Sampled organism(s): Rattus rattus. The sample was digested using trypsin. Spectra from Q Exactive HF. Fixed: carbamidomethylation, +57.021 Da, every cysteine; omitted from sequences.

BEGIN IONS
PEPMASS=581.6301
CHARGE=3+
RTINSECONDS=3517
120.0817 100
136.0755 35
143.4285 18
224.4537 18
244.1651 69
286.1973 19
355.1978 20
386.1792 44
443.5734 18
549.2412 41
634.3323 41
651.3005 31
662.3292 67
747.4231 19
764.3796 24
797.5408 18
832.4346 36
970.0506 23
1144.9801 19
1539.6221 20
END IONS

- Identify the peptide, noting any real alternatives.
  1. RNDYLLGFLYDEPK (0.99)

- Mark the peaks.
  * 120.0817 = imm. F
* 136.0755 = imm. Y
* 244.1651 = y2
* 355.1978 = y3-H2O
* 386.1792 = b3
* 549.2412 = b4
* 634.3323 = a5
* 651.3005 = y5
* 662.3292 = b5
* 764.3796 = y6
* 832.4346 = b7

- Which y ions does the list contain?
  y2, y5 and y6.

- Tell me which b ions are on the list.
  b3, b4, b5 and b7.

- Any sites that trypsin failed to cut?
  Count: 1. Location: after R1.

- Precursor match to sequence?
  Calculation gives m/z 581.6298, hence an error of +0.5 ppm.